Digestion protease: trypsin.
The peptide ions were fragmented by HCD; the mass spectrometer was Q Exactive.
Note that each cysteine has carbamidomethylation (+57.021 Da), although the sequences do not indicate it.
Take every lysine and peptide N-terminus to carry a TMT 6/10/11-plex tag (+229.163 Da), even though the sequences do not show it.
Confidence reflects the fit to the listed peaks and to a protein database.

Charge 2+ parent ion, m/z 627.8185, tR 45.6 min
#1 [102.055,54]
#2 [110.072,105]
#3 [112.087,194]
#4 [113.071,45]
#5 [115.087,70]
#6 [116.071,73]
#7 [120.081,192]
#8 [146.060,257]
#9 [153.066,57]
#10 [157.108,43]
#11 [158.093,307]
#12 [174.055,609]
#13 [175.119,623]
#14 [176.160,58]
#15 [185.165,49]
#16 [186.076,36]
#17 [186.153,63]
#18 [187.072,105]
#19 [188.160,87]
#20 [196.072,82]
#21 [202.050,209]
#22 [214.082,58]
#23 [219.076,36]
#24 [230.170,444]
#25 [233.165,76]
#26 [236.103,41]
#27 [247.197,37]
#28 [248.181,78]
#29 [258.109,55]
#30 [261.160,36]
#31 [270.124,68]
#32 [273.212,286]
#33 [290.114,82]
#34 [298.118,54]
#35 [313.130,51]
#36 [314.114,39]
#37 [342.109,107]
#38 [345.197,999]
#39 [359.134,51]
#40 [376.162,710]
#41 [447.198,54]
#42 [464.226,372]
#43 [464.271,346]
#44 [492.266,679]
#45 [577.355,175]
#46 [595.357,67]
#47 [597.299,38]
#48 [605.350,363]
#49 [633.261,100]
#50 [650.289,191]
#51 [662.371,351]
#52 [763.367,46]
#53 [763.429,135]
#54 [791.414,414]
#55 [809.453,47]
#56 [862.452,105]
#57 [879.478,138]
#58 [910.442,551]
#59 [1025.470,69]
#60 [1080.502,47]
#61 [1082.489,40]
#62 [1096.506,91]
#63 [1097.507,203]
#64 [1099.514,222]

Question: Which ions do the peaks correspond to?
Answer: 175.119 [y1+], 464.226 [y3+], 650.289 [y5+], 763.367 [y6+], 910.442 [y7+], 345.197 [b1+], 492.266 [b2+], 605.350 [b3+], 662.371 [b4+], 791.414 [b5+], 862.452 [b6+], 157.108 [y1-H2O+], 158.093 [y1-NH3+], 376.162 [y2-NH3+], 447.198 [y3-NH3+], 633.261 [y5-NH3+], 464.271 [a2+], 577.355 [a3+], 187.072 [internal GE], 233.165 [internal FI-CO], 258.109 [internal GEA], 261.160 [internal FI], 290.114 [internal AW[Dioxidation]], 102.055 [immonium E], 112.087 [immonium R-NH3], 120.081 [immonium F], 230.170 [tag ion]

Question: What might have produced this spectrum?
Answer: DFIGEAW[Dioxidation]R
Confidence: 90%

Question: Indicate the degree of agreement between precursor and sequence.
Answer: Since the calculated m/z is 627.8194, the error works out to -1.5 ppm.

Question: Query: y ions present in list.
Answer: y1, y3, y5, y6 and y7.

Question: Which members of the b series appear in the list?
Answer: b1, b2, b3, b4, b5 and b6.

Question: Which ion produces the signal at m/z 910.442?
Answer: mz=910.442; ion=y7+; description=the last 7 residues (FIGEAWR), charge 1+